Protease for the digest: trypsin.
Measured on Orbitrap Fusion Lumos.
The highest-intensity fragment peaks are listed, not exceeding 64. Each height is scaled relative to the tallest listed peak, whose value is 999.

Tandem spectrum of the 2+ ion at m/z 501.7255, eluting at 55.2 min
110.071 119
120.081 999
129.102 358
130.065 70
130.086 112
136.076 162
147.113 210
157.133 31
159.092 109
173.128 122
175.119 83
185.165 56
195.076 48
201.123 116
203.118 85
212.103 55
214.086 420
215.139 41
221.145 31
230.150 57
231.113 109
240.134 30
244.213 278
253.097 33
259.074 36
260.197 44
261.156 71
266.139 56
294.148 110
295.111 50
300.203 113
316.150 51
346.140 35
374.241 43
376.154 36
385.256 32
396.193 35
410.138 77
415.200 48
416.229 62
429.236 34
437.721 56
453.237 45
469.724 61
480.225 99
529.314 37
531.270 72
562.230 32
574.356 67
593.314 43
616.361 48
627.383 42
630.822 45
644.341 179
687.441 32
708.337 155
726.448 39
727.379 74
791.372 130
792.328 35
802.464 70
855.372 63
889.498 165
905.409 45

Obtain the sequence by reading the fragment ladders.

Since the precursor at m/z 501.7255 has charge 2+, its neutral mass is 1001.436 Da.

Series: y; read from: C-terminus; start: water plus a proton (19.018):
y1 147.113: +128.095 = K
y2 294.148: +147.035 = M(+15.99)
y3 480.225: +186.077 = W
y4 593.314: +113.089 = L/I
y5 708.337: +115.023 = D
y6 855.372: +147.035 = M(+15.99)
Step from the last y ion to MH+: 147.07 = F

b series, read from the N-terminus, beginning at a proton (1.007):
b2 295.111: +294.104 = a gap, perhaps F + M(+15.99), or M + Y
b3 410.138: +115.027 = D

Peptide matched to the spectrum: FM[Oxidation]DIWM[Oxidation]K, computed mass 1001.435 Da. The mass differences alone cannot distinguish L from I.

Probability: 99%
Peak labels:
- 120.081: F immonium
- 129.102: y1-H2O
- 130.086: y1-NH3
- 147.113: y1
- 159.092: W immonium
- 230.150: y2-CH4SO
- 231.113: b2-CH4SO
- 294.148: y2
- 295.111: b2
- 346.140: b3-CH4SO
- 376.154: internal M[Oxidation]DI
- 410.138: b3
- 415.200: internal DIW
- 416.229: y3-CH4SO
- 469.724: precursor-CH4SO^2
- 480.225: y3
- 529.314: y4-CH4SO
- 562.230: internal M[Oxidation]DIW
- 593.314: y4
- 644.341: y5-CH4SO
- 708.337: y5
- 791.372: y6-CH4SO
- 855.372: y6